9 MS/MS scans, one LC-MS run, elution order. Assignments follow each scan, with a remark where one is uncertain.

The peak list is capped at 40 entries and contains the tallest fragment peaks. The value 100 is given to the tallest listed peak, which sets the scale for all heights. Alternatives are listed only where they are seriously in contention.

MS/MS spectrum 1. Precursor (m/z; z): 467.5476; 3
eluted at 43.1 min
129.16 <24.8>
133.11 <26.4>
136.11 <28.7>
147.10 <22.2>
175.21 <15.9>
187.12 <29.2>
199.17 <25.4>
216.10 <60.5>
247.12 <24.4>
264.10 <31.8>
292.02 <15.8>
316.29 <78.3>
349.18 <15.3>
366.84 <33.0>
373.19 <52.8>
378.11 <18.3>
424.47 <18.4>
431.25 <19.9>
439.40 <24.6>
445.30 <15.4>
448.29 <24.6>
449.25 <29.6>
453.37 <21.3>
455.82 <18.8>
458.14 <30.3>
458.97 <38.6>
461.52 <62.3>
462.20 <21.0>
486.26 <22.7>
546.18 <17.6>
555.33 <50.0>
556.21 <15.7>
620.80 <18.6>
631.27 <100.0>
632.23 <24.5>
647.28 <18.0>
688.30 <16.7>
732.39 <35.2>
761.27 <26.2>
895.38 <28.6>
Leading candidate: C(+57.02)MDVYTPK(+57.02)SSR, 0.75
What each peak is: 349.18 is y3, 631.27 is y5, 316.29 is y5++, 732.39 is y6, 366.84 is y6++, 895.38 is y7, 448.29 is y7++, 555.33 is y9++, 620.80 is y10++, 292.02 is b2, 439.40 is y7-H2O++, 133.11 is a1, 264.10 is a2, 175.21 is y1 or y3++, 461.52 is p-H2O+++, 136.11 is imm(Y), 632.23 is y5 iso1

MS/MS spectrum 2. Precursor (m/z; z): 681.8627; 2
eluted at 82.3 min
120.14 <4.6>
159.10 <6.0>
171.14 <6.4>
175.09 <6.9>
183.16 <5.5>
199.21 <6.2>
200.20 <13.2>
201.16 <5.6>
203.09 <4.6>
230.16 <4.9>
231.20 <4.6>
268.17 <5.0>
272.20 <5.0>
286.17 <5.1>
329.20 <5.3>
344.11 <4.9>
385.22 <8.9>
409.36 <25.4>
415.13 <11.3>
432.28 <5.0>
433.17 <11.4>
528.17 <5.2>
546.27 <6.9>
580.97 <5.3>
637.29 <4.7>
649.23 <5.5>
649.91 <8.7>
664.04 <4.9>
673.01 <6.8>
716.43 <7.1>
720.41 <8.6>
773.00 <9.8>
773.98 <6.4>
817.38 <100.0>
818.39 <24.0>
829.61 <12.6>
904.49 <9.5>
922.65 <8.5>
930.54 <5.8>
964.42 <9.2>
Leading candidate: LQSESASGGKNKR picked at isotope +1, 0.40; alternatively ERFLSERVNGR, 0.10
What each peak is (best match): 175.09 is y1, 409.36 is y8++, 904.49 is y9, 329.20 is b3, 286.17 is y2-NH3, 528.17 is b5-NH3, 817.38 is y8 or b9

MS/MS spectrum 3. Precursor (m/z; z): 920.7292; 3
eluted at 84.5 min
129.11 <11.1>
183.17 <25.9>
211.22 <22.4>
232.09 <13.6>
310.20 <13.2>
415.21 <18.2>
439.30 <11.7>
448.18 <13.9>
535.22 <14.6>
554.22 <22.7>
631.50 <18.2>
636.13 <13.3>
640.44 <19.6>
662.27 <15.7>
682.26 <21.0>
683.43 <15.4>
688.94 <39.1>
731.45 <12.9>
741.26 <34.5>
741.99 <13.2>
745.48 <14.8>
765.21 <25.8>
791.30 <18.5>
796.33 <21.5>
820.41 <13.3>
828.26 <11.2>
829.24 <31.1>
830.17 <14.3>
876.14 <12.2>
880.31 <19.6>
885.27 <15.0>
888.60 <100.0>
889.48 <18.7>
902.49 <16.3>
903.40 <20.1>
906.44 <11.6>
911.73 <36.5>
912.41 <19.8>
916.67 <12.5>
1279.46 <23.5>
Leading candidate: RGTSLM(+15.99)EDDEEPIVEDVM(+31.99)MSSEGR, 0.20; alternatively RGTSLM(+15.99)EDDEEPIVEDVMM(+31.99)SSEGR, 0.20
What each peak is (best match): 232.09 is y2, 448.18 is y4, 535.22 is y5, 829.24 is y7, 415.21 is y7++, 636.13 is y11++, 741.26 is y13++, 662.27 is b6, 791.30 is b7, 906.44 is b8, 1279.46 is b11, 640.44 is b11++, 688.94 is b12++, 745.48 is b13++, 916.67 is b16++, 129.11 is a1, 830.17 is y7 iso1

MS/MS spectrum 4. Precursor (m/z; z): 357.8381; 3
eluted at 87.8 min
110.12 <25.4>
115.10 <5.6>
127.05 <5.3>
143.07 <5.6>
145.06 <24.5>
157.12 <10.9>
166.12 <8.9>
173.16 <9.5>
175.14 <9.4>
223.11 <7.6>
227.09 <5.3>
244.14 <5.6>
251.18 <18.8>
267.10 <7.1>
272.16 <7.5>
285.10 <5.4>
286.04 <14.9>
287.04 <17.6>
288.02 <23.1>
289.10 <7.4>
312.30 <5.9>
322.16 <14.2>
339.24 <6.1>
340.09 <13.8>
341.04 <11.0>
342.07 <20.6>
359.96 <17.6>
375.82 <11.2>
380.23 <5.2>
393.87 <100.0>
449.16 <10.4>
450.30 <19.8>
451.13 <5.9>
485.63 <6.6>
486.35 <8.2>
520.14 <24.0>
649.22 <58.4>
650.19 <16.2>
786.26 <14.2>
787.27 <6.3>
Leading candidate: TALHEAC(+57.02)NR, 0.99
What each peak is: 175.14 is y1, 449.16 is y3, 520.14 is y4, 649.22 is y5, 786.26 is y6, 393.87 is y6++, 450.30 is y7++, 485.63 is y8++, 173.16 is b2, 286.04 is b3, 312.30 is b6++, 157.12 is y1-H2O, 272.16 is y2-NH3, 145.06 is a2 or y2++, 110.12 is imm(H), 650.19 is y5 iso1, 787.27 is y6 iso1

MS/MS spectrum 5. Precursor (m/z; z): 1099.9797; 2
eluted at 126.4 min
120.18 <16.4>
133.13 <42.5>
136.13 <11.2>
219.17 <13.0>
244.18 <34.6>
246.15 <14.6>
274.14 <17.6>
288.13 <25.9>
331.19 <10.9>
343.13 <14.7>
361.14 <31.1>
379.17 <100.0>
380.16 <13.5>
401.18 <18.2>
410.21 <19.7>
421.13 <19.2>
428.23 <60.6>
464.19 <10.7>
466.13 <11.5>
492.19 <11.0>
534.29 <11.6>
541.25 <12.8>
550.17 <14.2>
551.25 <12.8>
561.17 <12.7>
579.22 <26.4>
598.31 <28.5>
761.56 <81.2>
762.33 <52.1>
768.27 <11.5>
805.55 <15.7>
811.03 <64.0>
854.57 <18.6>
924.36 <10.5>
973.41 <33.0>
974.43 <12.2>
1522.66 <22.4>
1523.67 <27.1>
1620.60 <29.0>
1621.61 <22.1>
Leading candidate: FAC(+57.02)LSPGYYS(+79.97)PDYGIPSPK, 0.95
What each peak is: 244.18 is y2, 331.19 is y3, 428.23 is y4, 541.25 is y5, 598.31 is y6, 761.56 is y7, 973.41 is y9, 1523.67 is y13, 1620.60 is y14, 811.03 is y14++, 854.57 is y15++, 219.17 is b2, 379.17 is b3, 492.19 is b4, 579.22 is b5, 410.21 is y4-H2O, 1522.66 is y14-H3PO4, 805.55 is y15-H3PO4++, 361.14 is b3-H2O, 561.17 is b5-H2O, 464.19 is a4, 136.13 is imm(Y), 380.16 is b3 iso1, 974.43 is y9 iso1, 1621.61 is y14 iso1

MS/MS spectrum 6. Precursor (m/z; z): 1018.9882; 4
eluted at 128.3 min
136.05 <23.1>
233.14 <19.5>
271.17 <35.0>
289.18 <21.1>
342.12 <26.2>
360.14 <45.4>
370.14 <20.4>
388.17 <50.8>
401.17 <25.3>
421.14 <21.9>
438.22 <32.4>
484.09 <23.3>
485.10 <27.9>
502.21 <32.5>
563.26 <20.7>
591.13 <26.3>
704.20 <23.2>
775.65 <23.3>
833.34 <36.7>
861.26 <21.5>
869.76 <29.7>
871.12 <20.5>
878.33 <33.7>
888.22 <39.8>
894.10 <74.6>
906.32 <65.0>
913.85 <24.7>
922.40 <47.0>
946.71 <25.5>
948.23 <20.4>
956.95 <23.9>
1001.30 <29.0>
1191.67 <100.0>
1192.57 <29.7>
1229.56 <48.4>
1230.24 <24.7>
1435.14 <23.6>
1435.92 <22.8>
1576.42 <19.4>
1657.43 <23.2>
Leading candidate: SGSGVNPYC(+57.02)GLIEEAYGLDKIEFLQSH(+57.02)ENQEIYQK, 0.15; alternatively SGSGVNPYC(+57.02)GLIEEAYGLDK(+57.02)IEFLQSHENQEIYQK, 0.10
What each peak is (best match): 438.22 is y3, 871.12 is y21+++, 913.85 is y22+++, 1435.14 is y23++, 956.95 is y23+++, 1191.67 is y29+++, 1229.56 is y30+++, 289.18 is b4, 388.17 is b5, 502.21 is b6, 878.33 is b17++, 421.14 is y3-NH3, 271.17 is b4-H2O, 370.14 is b5-H2O, 485.10 is b6-NH3, 360.14 is a5, 922.40 is b9 or y7, 1576.42 is y26++ or b28++, 136.05 is imm(Y)

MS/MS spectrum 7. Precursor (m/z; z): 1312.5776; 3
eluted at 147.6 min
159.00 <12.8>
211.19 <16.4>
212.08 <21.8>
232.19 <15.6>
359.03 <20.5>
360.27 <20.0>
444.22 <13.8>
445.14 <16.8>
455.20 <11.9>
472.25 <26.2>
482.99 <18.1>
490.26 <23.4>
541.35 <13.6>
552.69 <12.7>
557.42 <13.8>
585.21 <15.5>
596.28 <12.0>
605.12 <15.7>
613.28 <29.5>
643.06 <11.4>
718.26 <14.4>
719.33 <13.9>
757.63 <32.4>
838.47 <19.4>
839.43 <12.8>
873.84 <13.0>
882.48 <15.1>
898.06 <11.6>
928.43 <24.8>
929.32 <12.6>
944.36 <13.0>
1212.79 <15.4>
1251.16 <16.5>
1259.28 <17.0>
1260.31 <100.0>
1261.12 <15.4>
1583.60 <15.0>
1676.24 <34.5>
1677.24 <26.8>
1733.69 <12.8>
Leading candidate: LPNFLSVEPRPFDPQ(+0.98)YYEDEFEDEEMLDEEGR, 0.65
What each peak is: 232.19 is y2, 490.26 is y4, 605.12 is y5, 718.26 is y6, 1212.79 is y19++, 1583.60 is y25++, 1676.24 is y27++, 211.19 is b2, 472.25 is b4, 585.21 is b5, 455.20 is b4-NH3, 882.48 is b8-H2O, 444.22 is a4, 557.42 is a5

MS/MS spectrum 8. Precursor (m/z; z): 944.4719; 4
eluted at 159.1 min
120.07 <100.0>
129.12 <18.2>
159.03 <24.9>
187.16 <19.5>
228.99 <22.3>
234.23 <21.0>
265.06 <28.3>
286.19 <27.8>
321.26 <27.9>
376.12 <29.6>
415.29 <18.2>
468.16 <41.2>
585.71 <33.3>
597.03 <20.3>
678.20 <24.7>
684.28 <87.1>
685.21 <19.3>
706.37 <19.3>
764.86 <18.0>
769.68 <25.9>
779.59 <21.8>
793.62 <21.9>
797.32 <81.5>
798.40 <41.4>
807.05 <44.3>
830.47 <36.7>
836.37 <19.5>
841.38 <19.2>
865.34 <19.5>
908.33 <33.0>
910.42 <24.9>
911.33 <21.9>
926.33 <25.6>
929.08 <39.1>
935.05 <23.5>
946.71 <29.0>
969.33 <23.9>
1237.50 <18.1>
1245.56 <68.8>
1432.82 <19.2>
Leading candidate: DGIEFAFKEPNPQGESHPPLN(+0.98)LAFLDILSEFSSK, 0.40; alternatively DGIEFAFKEPNPQGESHPPLNLAFLDILSEFSSK picked at isotope +1, 0.20; alternatively DGIEFAFKEPN(+0.98)PQGESHPPLNLAFLDILSEFSSK, 0.15; alternatively DGIEFAFKEPNPQ(+0.98)GESHPPLNLAFLDILSEFSSK, 0.10
What each peak is (best match): 234.23 is y2, 321.26 is y3, 468.16 is y4, 684.28 is y6, 797.32 is y7, 910.42 is y8, 946.71 is y17++, 706.37 is y19+++, 286.19 is b3, 908.33 is b8, 830.47 is b15++, 769.68 is b21+++, 807.05 is b22+++, 1245.56 is b23++, 129.12 is y1-H2O, 120.07 is imm(F), 685.21 is y6 iso1, 798.40 is y7 iso1

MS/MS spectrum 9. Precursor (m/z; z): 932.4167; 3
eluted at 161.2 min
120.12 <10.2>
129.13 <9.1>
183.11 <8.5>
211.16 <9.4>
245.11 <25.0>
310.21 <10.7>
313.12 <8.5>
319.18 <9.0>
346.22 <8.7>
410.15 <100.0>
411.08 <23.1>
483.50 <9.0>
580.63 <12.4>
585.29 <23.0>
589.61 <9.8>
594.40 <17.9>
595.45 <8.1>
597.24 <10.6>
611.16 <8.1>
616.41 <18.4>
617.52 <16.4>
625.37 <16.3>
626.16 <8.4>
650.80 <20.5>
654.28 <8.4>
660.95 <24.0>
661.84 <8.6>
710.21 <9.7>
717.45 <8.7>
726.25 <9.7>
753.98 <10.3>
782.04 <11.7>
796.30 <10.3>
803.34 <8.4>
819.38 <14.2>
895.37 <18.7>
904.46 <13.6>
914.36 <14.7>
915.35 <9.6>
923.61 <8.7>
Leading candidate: AELRPDFFDSAAIIEDDSGFGMPM(+15.99)F picked at isotope +1, 0.90
What each peak is: 313.12 is y2, 410.15 is y3, 625.37 is b11++, 660.95 is b12++, 717.45 is b13++, 183.11 is b2-H2O, 120.12 is imm(F), 411.08 is y3 iso1

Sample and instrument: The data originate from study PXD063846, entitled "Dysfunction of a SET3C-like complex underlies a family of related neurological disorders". Sample organism: Mus musculus. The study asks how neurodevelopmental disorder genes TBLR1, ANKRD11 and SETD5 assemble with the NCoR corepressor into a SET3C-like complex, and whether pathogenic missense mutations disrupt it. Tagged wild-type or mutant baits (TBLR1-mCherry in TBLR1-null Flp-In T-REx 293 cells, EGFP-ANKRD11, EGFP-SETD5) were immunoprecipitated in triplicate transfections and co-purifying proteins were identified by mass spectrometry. Sample details: material: cells; treatment: bait: wild-type EGFP-ANKRD11. The peptides result from digestion with trypsin. The fragmentation method was HCD. Fragment masses are of low resolution, good to about 0.5 m/z.